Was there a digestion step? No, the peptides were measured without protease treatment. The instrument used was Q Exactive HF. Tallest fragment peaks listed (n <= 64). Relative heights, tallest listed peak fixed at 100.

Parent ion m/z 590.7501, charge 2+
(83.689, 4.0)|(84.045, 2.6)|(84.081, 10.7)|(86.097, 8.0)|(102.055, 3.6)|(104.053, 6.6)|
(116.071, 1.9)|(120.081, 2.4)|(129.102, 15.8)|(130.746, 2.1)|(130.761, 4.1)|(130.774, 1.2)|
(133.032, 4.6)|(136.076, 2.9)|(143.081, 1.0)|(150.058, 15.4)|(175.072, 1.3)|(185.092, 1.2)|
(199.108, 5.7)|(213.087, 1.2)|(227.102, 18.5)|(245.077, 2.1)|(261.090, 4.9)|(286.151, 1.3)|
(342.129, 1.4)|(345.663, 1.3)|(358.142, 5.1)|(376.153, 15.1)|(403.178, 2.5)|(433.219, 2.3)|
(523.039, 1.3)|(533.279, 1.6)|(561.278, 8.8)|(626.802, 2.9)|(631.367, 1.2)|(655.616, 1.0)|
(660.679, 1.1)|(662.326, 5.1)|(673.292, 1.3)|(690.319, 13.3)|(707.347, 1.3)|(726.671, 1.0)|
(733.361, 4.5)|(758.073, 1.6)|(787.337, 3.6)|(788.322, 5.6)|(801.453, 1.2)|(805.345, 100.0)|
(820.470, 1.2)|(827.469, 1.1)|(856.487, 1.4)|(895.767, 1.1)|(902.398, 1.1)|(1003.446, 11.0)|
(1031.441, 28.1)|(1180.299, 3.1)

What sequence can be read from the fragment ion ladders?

Precursor m/z = 590.7501, charge = 2+, neutral mass = 1179.486 Da.

b series (read from the N-terminus; start 1.007, a proton):
b2 286.151: +285.144 = possibly E + R, or V + W
b3 433.219: +147.068 = F
b4 561.278: +128.059 = Q
b5 690.319: +129.041 = E
b6 805.345: +115.026 = D
b7 902.398: +97.053 = P
b8 1031.441: +129.043 = E
From the last b ion to the whole peptide (MH+, less water): 131.04 = M

Putting the steps together: {285.144}FQEDPEM. This is not a full sequence.

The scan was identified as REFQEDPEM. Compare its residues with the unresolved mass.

RE weighs 285.144, for the gap of 285.144.
Whole peptide: calculated 1179.487 Da, measured 1179.486.

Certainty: high
Peaks accounted for:
* 84.045 = Imm-E-18
* 102.055 = Imm-E
* 104.053 = Imm-M
* 120.081 = Imm-F
* 150.058 = y1
* 185.092 = internal DP-28
* 199.108 = internal PE-28
* 213.087 = internal DP
* 227.102 = internal PE
* 245.077 = internal ED
* 261.090 = y2-18
* 286.151 = b2
* 342.129 = internal EDP
* 345.663 = b5^2
* 358.142 = y3-18
* 376.153 = y3
* 403.178 = b6^2
* 433.219 = b3
* 533.279 = a4
* 561.278 = b4
* 662.326 = a5
* 673.292 = b5-17
* 690.319 = b5
* 787.337 = b6-18
* 788.322 = b6-17
* 805.345 = b6
* 902.398 = b7
* 1003.446 = a8
* 1031.441 = b8